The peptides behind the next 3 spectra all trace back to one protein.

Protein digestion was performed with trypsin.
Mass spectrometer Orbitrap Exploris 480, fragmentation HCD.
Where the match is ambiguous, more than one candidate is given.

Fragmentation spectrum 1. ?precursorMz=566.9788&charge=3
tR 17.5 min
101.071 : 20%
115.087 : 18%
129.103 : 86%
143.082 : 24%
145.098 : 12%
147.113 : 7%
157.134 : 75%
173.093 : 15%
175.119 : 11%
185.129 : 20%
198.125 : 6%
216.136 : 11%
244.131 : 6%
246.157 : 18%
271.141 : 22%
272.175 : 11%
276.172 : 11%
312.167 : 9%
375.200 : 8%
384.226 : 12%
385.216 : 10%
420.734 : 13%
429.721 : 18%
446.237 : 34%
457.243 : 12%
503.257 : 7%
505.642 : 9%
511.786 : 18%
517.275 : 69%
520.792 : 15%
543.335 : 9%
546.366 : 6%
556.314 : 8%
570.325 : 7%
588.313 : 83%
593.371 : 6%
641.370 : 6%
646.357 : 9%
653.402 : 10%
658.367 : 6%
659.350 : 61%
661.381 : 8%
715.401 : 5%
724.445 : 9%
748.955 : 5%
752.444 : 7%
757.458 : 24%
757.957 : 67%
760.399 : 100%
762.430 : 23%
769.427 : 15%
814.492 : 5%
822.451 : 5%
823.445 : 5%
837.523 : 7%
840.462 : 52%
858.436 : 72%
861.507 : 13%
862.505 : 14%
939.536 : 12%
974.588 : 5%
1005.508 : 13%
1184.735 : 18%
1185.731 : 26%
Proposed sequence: AAQIKEQAVTAAAAEAR 99%
Fragment assignments:
101.071: Imm-Q
115.087: a2
143.082: b2
145.098: int. TA-CO
173.093: int. TA
175.119: y1
244.131: int. TAA
246.157: y2
271.141: b3
375.200: y3
384.226: b4
385.216: b7(2+)
420.734: b8(2+)
446.237: y4
457.243: y10-NH3(2+)
511.786: b10-H2O(2+)
517.275: y5
520.792: b10(2+)
556.314: b11(2+)
588.313: y6
641.370: b6
659.350: y7
760.399: y8
769.427: b7
822.451: b8-H2O
840.462: b8
939.536: b9

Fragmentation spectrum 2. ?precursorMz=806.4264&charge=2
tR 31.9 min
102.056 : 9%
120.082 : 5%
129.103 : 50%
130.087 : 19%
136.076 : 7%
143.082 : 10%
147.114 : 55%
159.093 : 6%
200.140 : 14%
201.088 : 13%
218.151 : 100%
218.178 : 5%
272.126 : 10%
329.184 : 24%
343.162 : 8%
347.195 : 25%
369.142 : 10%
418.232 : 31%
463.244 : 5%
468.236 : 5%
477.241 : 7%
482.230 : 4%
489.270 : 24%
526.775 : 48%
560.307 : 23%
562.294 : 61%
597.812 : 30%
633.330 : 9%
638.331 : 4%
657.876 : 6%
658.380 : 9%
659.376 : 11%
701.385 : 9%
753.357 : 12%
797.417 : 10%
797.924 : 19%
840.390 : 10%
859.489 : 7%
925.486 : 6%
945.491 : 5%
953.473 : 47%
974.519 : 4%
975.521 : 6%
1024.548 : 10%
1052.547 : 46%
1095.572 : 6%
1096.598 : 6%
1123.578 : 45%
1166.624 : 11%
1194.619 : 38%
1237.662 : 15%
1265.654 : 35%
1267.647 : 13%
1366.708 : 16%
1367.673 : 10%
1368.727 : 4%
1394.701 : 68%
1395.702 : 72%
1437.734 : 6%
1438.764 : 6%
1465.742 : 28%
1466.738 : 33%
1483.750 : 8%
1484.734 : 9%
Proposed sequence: [-17.0265]-QGEALRDSIVAAAEAK 99%
Fragment assignments:
102.056: Imm-E
129.103: y1-H2O
130.087: y1-NH3
143.082: int. AA
147.114: y1
200.140: y2-H2O
201.088: int. EA
218.151: y2
272.126: int. AAE
329.184: y3-H2O
343.162: int. AAAE
347.195: y3
369.142: b4
418.232: y4
468.236: b9-H2O(2+)
477.241: b9(2+)
482.230: b5
489.270: y5
526.775: b10(2+)
560.307: y6
562.294: b11(2+)
597.812: b12(2+)
633.330: b13(2+)
638.331: b6
657.876: y13(2+)
658.380: y13(2+) isotope
659.376: y7
753.357: b7
797.417: precursor-H2O(2+)
797.924: precursor-H2O(2+) isotope
840.390: b8
859.489: y9
953.473: b9
974.519: y10
1024.548: a10
1052.547: b10
1123.578: b11
1166.624: a12
1194.619: b12
1237.662: a13
1265.654: b13
1366.708: a14
1394.701: b14
1395.702: b14 isotope
1437.734: a15
1465.742: b15
1466.738: b15 isotope

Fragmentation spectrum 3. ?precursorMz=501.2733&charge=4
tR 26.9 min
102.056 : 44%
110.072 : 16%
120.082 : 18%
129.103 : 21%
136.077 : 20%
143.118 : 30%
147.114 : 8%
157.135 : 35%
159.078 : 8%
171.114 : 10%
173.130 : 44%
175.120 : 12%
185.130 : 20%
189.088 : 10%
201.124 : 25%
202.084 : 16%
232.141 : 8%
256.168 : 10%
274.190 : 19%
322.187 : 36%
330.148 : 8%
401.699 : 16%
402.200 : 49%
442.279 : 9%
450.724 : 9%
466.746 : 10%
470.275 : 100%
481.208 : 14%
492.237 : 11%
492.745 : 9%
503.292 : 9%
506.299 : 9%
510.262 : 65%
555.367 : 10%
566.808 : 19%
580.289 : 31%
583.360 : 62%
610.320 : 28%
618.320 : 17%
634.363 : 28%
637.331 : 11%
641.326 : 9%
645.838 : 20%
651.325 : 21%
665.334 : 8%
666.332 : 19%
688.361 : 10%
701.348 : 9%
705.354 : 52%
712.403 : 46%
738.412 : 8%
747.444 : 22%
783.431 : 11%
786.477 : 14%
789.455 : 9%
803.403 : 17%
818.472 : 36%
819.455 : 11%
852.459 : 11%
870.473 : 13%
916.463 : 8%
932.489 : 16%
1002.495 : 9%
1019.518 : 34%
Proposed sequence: RLAEIEASISNLSDEKAR 99%
Fragment assignments:
102.056: Imm-E
159.078: int. AS
173.130: int. SI-CO
175.120: y1
201.124: int. SI
202.084: int. SN
402.200: int. SISN
442.279: a4
466.746: y8(2+)
470.275: b4
503.292: y4
510.262: y9(2+)
555.367: a5
566.808: y10(2+)
583.360: b5
610.320: y11(2+)
618.320: y5
637.331: y12-NH3(2+)
645.838: y12(2+)
705.354: y6
712.403: b6
852.459: b8-H2O
870.473: b8
932.489: y8
1002.495: y9-NH3
1019.518: y9
Apparently also in the isolation window: ALALGAPYVK, charge 2, m/z 501.81; its peaks: y1 147.114, b2 185.130, b3 256.168, y4 506.299, y6 634.363, y7 747.444

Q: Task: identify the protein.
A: ATP synthase subunit b (atpF, A0A4P6HP38, Solidesulfovibrio carbinolicus).

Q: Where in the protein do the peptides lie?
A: RLAEIEASISNLSDEKAR (89-106), QGEALRDSIVAAAEAK (114-129), AAQIKEQAVTAAAAEAR (130-146).

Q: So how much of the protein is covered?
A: The peptides include 51 of the 191 residues of the protein (27%).